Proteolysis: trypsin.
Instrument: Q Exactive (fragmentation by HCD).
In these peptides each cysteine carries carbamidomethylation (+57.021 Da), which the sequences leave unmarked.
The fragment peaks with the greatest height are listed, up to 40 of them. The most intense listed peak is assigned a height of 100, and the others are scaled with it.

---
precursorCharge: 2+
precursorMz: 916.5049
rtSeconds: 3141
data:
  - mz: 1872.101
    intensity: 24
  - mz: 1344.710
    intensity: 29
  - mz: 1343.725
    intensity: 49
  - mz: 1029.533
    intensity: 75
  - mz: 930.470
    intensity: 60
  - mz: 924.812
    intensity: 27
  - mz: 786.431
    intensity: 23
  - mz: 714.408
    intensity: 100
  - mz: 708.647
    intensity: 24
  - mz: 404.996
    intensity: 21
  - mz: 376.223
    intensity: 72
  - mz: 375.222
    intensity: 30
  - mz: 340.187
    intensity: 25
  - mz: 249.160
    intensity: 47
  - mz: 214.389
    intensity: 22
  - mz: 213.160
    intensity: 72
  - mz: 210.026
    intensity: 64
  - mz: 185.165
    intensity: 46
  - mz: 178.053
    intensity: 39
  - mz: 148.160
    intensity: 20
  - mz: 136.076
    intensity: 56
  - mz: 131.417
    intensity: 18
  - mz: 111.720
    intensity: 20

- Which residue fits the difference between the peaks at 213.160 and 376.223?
  A difference of 163.063 is observed; it matches tyrosine (Y), residue mass 163.063.

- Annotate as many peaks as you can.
  m/z 714.408: y(6)
m/z 1029.533: y(9)
m/z 213.160: b(2)
m/z 376.223: b(3)
m/z 930.470: y(8)
m/z 136.076: immonium Y
m/z 1343.725: y(12)
m/z 185.165: a(2)
m/z 375.222: y(3)
m/z 1344.710: b(12)
m/z 340.187: internal PEI
m/z 786.431: b(7)-NH3

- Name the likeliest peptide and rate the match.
  LVYISQVVSEPEIVEK
Conf.: firm, 99%

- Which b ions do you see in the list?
  b2, b3 and b12.

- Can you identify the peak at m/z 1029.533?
  The peak at m/z 1029.533 is the ion y(9), which here means the last 9 residues (VSEPEIVEK), charge 1+.

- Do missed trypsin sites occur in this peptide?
  No missed sites.